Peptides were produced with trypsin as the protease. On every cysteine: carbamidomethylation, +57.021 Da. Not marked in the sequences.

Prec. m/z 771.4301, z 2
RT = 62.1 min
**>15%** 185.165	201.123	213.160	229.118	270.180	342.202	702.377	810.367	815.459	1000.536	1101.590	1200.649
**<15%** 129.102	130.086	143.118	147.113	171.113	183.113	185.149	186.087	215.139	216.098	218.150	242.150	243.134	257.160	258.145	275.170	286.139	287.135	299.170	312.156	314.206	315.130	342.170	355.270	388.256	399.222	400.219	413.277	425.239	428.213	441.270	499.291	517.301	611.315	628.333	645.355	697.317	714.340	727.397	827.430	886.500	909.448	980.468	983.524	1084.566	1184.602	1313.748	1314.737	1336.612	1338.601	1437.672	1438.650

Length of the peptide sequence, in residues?
Peptide length = 14 residues.

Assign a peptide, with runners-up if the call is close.
VELVTNALGQEIQK
Assignment confidence: high, 99%
Other possibilities: none close

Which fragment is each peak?
129.10	y1-H2O
130.09	y1-NH3
143.12	int LG-CO
147.11	y1
171.11	int LG
185.17	int LV-CO
186.09	int NA
201.12	a2
213.16	int LV
215.14	int EL-CO
216.10	int TN
229.12	b2
242.15	int IQ
243.13	int EL
257.16	y2-H2O
258.15	y2-NH3
275.17	y2
287.14	int TNA
299.17	int NAL
314.21	a3
315.13	int GQE
342.20	b3
388.26	y3
400.22	int TNAL
413.28	a4
428.21	int LGQE
441.27	b4
499.29	y4-H2O
517.30	y4
628.33	y5-NH3
645.36	y5
702.38	y6
727.40	b7
815.46	y7
886.50	y8
983.52	y9-NH3
1000.54	y9
1084.57	y10-NH3
1101.59	y10
1200.65	y11
1313.75	y12

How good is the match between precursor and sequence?
With a calculated m/z of 771.4303, the error comes to -0.3 ppm.

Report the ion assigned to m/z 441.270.
m/z 441.270 is assigned as b4, that is, the first 4 residues (VELV), charge 1+.

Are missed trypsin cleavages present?
No.